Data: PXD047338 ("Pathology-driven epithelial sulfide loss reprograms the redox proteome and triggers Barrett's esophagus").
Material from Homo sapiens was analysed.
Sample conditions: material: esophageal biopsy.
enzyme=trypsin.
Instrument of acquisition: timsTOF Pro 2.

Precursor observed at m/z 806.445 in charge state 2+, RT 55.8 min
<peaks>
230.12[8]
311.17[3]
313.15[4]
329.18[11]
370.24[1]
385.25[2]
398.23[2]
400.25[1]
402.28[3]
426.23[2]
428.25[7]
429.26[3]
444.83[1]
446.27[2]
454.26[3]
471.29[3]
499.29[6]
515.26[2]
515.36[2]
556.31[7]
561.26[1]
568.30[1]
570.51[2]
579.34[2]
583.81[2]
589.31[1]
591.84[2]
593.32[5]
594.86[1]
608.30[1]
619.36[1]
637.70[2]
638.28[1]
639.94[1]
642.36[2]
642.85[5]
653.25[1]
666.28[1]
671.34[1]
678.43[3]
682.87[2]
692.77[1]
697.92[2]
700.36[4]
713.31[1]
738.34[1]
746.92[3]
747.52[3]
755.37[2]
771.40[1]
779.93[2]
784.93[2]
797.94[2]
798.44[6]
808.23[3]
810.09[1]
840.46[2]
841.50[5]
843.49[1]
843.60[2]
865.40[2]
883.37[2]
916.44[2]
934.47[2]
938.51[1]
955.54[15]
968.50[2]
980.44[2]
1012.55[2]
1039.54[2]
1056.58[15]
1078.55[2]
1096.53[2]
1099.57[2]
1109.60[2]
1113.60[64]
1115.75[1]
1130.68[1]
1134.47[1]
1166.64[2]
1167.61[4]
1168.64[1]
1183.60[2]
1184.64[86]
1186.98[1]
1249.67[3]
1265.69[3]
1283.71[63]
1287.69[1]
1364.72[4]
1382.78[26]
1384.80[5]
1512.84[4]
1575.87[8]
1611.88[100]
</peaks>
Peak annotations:
- b3-H2O, 311.17
- b3, 329.18
- y3-NH3, 385.25
- a4, 400.25
- y3, 402.28
- b4, 428.25
- b5, 499.29
- y4, 515.36
- b6, 556.31
- y10-H2O(2+), 583.81
- y11(2+), 642.36
- y5, 678.43
- y13-H2O(2+), 746.92
- b8, 771.40
- precursor-NH3(2+), 797.94
- y6, 841.50
- b9-H2O, 916.44
- b9, 934.47
- y7-NH3, 938.51
- y7, 955.54
- y8-NH3, 1039.54
- y8, 1056.58
- y9, 1113.60
- y10-H2O, 1166.64
- y10-NH3, 1167.61
- y10, 1184.64
- y11-H2O, 1265.69
- y11, 1283.71
- y12, 1382.78
- precursor, 1611.88
Sequences that fit: {"TQVVAGTNYYIKVR": 0.99}
Formula: C73H118N20O21 | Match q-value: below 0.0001 | Species: Homo sapiens